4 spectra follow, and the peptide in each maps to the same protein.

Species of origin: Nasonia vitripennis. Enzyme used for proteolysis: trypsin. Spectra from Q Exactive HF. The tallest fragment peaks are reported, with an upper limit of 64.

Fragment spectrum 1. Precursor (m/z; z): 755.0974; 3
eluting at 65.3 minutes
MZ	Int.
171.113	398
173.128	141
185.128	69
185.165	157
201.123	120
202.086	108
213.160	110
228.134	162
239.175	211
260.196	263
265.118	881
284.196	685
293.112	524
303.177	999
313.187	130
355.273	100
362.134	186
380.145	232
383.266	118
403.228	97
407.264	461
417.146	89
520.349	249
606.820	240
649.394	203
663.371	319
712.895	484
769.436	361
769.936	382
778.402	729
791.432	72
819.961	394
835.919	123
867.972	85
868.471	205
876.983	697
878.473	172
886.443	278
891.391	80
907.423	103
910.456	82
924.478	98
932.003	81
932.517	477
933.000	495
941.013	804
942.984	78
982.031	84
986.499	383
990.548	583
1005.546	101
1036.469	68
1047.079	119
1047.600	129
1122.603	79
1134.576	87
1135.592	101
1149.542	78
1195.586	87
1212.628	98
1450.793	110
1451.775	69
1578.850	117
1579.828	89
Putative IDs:
1. VAIVQNTIVLPTTEPIRDQR, probability 99%
Matched peaks:
ion	m/z
y2	303.177
y16(2+)	941.013
y15(2+)	876.983
b3	284.196
y17(2+)	990.548
y12(2+)	712.895
b2	171.113
y14(2+)	819.961
y13(2+) iso1	769.936
y13(2+)	769.436
y10(2+)	606.820
y15-17(2+)	868.471
int VQ	228.134
int IV-28	185.165
y18(2+)	1047.079
b4	383.266
int IV	213.160
a4	355.273
y10	1212.628
y15-18(2+)	867.972
y17-17(2+)	982.031
y16-18(2+)	932.003
int AI	185.128

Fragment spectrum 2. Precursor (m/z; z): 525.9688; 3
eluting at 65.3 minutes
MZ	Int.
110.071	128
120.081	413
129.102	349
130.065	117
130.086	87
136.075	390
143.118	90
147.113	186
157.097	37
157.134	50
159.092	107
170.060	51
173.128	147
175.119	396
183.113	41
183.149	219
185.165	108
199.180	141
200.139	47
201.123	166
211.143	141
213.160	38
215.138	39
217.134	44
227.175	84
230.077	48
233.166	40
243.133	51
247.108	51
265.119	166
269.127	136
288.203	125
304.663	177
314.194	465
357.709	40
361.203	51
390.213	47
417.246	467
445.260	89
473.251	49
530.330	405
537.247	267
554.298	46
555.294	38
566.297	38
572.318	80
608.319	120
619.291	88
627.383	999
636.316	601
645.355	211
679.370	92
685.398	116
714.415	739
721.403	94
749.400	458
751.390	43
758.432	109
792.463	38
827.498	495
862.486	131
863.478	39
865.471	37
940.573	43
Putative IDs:
1. KFNM(+15.99)VIISPILER, probability 98%
Matched peaks:
ion	m/z
y5	627.383
y6	714.415
b5	636.316
y7	827.498
y3	417.246
y5(2+)	314.194
b6	749.400
F immonium	120.081
y4	530.330
y1	175.119
b4	537.247
int PI-28	183.149
int IS	201.123
int IS-28	173.128
int II-28	199.180
int PI	211.143
b4(2+)	269.127
b7	862.486
a5	608.319
b6-64	685.398
int VI-28	185.165
a6	721.403
b5-17	619.291
int II	227.175
b5-64	572.318
int LE	243.133
b4-64	473.251
b3	390.213
y8	940.573
int IS-18	183.113
y6(2+)	357.709
int LE-28	215.138
int VI	213.160

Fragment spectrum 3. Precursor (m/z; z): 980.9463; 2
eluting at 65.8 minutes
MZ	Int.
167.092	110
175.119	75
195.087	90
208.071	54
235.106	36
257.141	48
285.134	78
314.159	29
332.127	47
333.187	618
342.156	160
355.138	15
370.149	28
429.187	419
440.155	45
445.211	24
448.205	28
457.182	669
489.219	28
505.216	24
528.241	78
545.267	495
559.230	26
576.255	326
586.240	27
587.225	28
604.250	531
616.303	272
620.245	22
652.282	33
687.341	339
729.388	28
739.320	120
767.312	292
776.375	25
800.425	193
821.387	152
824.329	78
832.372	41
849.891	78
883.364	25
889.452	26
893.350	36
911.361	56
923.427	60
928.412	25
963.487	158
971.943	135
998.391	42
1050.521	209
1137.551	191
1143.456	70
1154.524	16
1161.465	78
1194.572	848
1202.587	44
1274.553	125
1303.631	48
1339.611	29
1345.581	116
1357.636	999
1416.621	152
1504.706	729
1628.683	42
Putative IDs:
1. DFGHFYGSSYIAAPDGTR, probability 99%
Matched peaks:
ion	m/z
y13	1357.636
y12	1194.572
y14	1504.706
b4	457.182
y3	333.187
b5	604.250
y5	545.267
a4	429.187
y7	687.341
a5	576.255
b6	767.312
y6	616.303
y10	1050.521
y8	800.425
y11	1137.551
int FGH	342.156
y9	963.487
y15(2+)	821.387
b13	1416.621
precursor-18(2+)	971.943
b11	1274.553
a6	739.320
b12	1345.581
int GH-28	167.092
int GH	195.087
b7	824.329
b10	1161.465
y5-17	528.241
int HF	285.134
y16(2+)	849.891
y1	175.119
b10-18	1143.456
y17(2+)	923.427
b8	911.361
int HF-28	257.141
b9	998.391
b15	1628.683
b8-18	893.350
a2	235.106
b5-18	586.240
int GHFY	505.216

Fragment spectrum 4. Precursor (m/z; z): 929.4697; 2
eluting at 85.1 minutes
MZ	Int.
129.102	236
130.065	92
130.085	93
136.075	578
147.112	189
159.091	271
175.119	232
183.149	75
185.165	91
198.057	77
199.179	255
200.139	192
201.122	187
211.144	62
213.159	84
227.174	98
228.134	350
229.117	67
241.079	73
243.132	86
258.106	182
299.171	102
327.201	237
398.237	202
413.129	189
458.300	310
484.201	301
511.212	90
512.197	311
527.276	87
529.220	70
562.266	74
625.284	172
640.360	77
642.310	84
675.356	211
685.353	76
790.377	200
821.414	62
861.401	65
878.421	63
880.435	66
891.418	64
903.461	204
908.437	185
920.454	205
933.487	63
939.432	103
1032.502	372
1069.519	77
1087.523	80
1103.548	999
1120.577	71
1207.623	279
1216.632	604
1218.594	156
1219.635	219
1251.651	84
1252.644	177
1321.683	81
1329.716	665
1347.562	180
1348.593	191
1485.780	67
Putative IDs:
1. QEDGVLIAEIDLNLC(+57.02)R, probability 99%
Matched peaks:
ion	m/z
y9	1103.548
y11	1329.716
y10	1216.632
y8	1032.502
int LN	228.134
b5-17	512.197
int LI-28	199.179
y1	175.119
y5	675.356
precursor-18(2+)	920.454
y7	903.461
y6	790.377
int LN-28	200.139
b4-17	413.129
int ID-28	201.122
b2	258.106
b6-17	625.284
int LI	227.174
int VL-28	185.165
b5-18	511.212
int EI	243.132
int VL	213.159
b6	642.310
y4	562.266
b2-17	241.079
b5	529.220
int ID	229.117
y13	1485.780

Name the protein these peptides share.
Beta-ureidopropionase (100114526, A0A7M7G229).

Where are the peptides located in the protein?
VAIVQNTIVLPTTEPIRDQR (79-98), KFNMVIISPILER (162-174), DFGHFYGSSYIAAPDGTR (313-330), QEDGVLIAEIDLNLCR (337-352).

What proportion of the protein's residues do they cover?
They cover 67 of 388 residues (17%).